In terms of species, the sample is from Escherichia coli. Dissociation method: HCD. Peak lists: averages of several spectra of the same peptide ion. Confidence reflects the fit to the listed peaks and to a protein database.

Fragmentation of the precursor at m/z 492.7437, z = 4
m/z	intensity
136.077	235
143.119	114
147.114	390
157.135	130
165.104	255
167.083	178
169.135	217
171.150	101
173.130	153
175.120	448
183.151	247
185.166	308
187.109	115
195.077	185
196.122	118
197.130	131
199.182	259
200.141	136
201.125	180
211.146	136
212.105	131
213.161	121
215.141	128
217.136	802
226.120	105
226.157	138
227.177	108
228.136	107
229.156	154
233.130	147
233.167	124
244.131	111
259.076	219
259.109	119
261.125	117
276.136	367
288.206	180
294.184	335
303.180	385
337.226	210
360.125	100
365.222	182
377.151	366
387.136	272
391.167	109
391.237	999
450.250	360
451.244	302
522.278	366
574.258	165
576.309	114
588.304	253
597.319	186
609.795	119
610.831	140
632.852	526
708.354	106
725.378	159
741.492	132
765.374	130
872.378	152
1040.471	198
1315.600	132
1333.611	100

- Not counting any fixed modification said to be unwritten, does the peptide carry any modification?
  No modifications to list.

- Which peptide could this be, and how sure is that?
  FQDEEVQRDVSIMPFK (firm, 99%)

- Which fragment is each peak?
  147.114: y1, 196.122: y3^2, 259.109: b2-NH3, 276.136: b2, 294.184: y2, 391.167: b3, 391.237: y3, 522.278: y4, 574.258: b9^2, 610.831: y10^2, 1315.600: b11-H2O, 1333.611: b11